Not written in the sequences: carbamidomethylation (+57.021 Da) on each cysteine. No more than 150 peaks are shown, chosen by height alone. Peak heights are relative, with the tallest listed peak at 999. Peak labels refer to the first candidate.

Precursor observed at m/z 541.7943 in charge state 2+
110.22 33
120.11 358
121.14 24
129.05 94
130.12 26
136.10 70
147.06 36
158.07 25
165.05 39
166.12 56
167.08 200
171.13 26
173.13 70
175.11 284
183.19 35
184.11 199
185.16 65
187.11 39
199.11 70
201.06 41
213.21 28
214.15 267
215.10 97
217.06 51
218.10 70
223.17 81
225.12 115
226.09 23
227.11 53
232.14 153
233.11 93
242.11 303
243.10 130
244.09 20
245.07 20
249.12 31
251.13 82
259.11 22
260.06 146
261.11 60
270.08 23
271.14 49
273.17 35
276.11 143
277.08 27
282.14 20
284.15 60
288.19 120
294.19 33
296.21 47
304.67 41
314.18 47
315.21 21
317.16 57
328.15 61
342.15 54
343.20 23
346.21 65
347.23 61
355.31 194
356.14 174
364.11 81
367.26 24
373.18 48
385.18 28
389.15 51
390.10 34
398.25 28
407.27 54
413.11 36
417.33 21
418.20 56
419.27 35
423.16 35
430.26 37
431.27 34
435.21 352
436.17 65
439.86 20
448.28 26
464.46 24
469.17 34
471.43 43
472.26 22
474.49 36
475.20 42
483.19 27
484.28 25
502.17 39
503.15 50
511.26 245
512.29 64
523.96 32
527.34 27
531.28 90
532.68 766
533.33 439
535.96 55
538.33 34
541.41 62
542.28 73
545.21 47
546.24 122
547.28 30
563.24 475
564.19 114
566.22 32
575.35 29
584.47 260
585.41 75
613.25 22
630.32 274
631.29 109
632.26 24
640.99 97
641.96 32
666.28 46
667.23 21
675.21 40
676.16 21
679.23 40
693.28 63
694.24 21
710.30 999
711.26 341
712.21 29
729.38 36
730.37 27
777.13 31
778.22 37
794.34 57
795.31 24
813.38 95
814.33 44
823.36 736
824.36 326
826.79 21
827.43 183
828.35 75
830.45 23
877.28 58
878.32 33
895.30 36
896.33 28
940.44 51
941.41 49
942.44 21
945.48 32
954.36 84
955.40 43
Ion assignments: 120.11 (F immonium), 158.07 (y1-NH3), 175.11 (y1), 232.14 (a2), 242.11 (b2-H2O), 260.06 (b2), 271.14 (y2-NH3), 288.19 (y2), 373.18 (b3), 418.20 (y3-NH3), 435.21 (y3), 436.17 (y3 iso1), 502.17 (b4-H2O), 503.15 (b4-NH3), 532.68 (prec-H2O(2+)), 546.24 (y4-NH3), 547.28 (y4-NH3 iso1), 563.24 (y4), 564.19 (y4 iso1), 630.32 (b5-H2O), 631.29 (b5-H2O iso1), 710.30 (y5), 711.26 (y5 iso1), 823.36 (y6), 824.36 (y6 iso1), 954.36 (y7), 955.40 (y7 iso1)
Possible peptides:
1) QMIFQFIR: 99%
PTMs: none | Elemental formula: C51H79N13O11S | Matched intensity: 47% | Cleavages seen: 7 of 7 | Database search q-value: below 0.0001

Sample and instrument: The study's record names Drosophila melanogaster and Homo sapiens. Sample details: strain: S2. Proteins were digested with trypsin. Spectra were acquired on Orbitrap Fusion. Fragments were measured at unit resolution, so match them within 0.5 m/z.